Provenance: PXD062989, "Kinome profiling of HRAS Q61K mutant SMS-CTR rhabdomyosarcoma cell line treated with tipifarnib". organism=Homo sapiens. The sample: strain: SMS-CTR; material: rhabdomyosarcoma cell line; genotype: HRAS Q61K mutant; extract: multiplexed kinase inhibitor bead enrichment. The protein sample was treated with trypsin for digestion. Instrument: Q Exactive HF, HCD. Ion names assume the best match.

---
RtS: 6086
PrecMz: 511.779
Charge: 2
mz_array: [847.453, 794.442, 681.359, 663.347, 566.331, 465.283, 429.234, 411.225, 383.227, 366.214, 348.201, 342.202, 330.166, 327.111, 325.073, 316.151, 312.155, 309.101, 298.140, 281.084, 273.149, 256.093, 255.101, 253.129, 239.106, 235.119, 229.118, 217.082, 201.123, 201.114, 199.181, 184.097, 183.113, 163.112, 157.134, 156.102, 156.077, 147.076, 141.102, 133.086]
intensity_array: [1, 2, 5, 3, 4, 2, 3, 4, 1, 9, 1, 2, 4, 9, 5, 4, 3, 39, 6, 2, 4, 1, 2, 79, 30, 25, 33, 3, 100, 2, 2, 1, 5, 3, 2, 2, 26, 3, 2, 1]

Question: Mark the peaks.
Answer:
156.077: y1
201.123: a2
217.082: internal DT
229.118: b2
235.119: y2-H2O
253.129: y2
298.140: internal DTV-H2O
312.155: internal LDT-H2O
316.151: internal DTV
330.166: internal LDT
342.202: b3
348.201: y3-H2O
366.214: y3
429.234: internal LDTV
465.283: y4
566.331: y5
663.347: y6-H2O
681.359: y6
794.442: y7

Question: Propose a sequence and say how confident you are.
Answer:
#1 DLLDTVLPH | very high, 99%